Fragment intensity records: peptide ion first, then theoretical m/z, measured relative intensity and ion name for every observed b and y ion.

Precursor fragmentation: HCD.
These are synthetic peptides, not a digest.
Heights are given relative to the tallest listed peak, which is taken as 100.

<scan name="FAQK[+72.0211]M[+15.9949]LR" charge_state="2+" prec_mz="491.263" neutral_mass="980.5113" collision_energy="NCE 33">
<mz>175.119 219.113 288.203 318.181 347.171 382.210 417.729 435.238 547.287 635.354 694.323 763.413 834.450</mz>
<intensity>49 44 27 5 8 14 13 44 3 81 2 100 54</intensity>
<annotation>"y1" "b2" "y2" "y4(2+)" "b3" "y5(2+)" "y6(2+)" "y3" "b4" "y4" "b5" "y5" "y6"</annotation>
</scan>

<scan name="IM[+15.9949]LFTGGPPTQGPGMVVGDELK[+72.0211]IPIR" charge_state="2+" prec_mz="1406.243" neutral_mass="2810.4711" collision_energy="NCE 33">
<mz>175.119 261.127 288.203 374.211 385.256 498.340 698.456 940.583 1038.562 1112.631 1211.699 1310.768 1595.883 1652.904</mz>
<intensity>50 29 12 14 86 24 13 26 100 30 28 15 30 45</intensity>
<annotation>"y1" "b2" "y2" "b3" "y3" "y4" "y5" "y7" "y19(2+)" "y9" "y10" "y11" "y14" "y15"</annotation>
</scan>

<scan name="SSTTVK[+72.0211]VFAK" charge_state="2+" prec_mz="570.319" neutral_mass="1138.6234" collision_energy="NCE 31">
<mz>147.113 175.071 218.150 332.705 365.218 377.167 382.239 432.763 464.287 476.235 483.287 664.403 676.351 763.471 864.519 922.488 965.567</mz>
<intensity>50 32 17 4 49 8 11 15 28 3 5 99 1 56 100 7 43</intensity>
<annotation>"y1" "b2" "y2" "y5(2+)" "y3" "b4" "y6(2+)" "y7(2+)" "y4" "b5" "y8(2+)" "y5" "b6" "y6" "y7" "b8" "y8"</annotation>
</scan>

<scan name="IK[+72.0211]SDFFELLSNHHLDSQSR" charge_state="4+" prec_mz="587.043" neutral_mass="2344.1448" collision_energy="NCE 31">
<mz>175.119 201.123 258.637 262.151 314.207 353.180 365.176 390.210 394.187 401.239 405.705 421.709 431.881 469.576 477.242 490.239 516.266 547.260 561.613 583.311 585.302 590.776 592.269 610.636 647.318 663.335 677.989 695.341 703.860 705.353 724.352 744.694 768.382 810.403 841.916 842.411 915.450 939.446 972.964 979.470 1016.480 1042.508 1052.530 1093.513 1180.545 1293.629 1406.714</mz>
<intensity>16 5 1 8 30 1 1 5 1 9 2 9 6 4 39 34 25 15 1 1 1 82 35 3 100 39 2 12 75 41 1 1 35 17 8 49 4 17 3 6 3 2 3 3 6 1 1</intensity>
<annotation>"y1" "b3(2+)" "b4(2+)" "y2" "b2" "y6(2+)" "y9(3+)" "y3" "y10(3+)" "b3" "b6(2+)" "y7(2+)" "y11(3+)" "y12(3+)" "y4" "y8(2+)" "b4" "y9(2+)" "y14(3+)" "b9(2+)" "b14(3+)" "y10(2+)" "y5" "y15(3+)" "y11(2+)" "b5" "y17(3+)" "b17(3+)" "y12(2+)" "y6" "b18(3+)" "y18(3+)" "y13(2+)" "b6" "y14(2+)" "y7" "y15(2+)" "b7" "y16(2+)" "y8" "y17(2+)" "b17(2+)" "b8" "y9" "y10" "y11" "y12"</annotation>
</scan>

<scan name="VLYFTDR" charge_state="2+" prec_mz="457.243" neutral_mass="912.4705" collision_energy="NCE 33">
<mz>175.119 213.160 290.146 391.194 407.708 538.262 701.325 814.409</mz>
<intensity>100 90 2 5 4 11 27 6</intensity>
<annotation>"y1" "b2" "y2" "y3" "y6(2+)" "y4" "y5" "y6"</annotation>
</scan>

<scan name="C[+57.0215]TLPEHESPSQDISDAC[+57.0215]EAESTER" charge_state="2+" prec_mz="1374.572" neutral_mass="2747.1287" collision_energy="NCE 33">
<mz>175.119 262.086 304.162 375.170 492.241 621.284 692.321 738.324 821.364 849.350 867.367 954.399 981.394 1052.431 1074.443 1167.458 1187.490 1244.032 1254.490 1367.574 1381.569 1482.601 1696.712 1697.692 1794.745 1881.777</mz>
<intensity>35 17 11 16 31 14 44 22 14 14 35 34 23 100 32 21 63 24 47 47 21 16 13 16 70 36</intensity>
<annotation>"y1" "b2" "y2" "b3" "y4" "y5" "y6" "b6" "y7" "y15(2+)" "b7" "b8" "y8" "y9" "y19(2+)" "y10" "y21(2+)" "y22(2+)" "y11" "y12" "b12" "y13" "b15" "y15" "y16" "y17"</annotation>
</scan>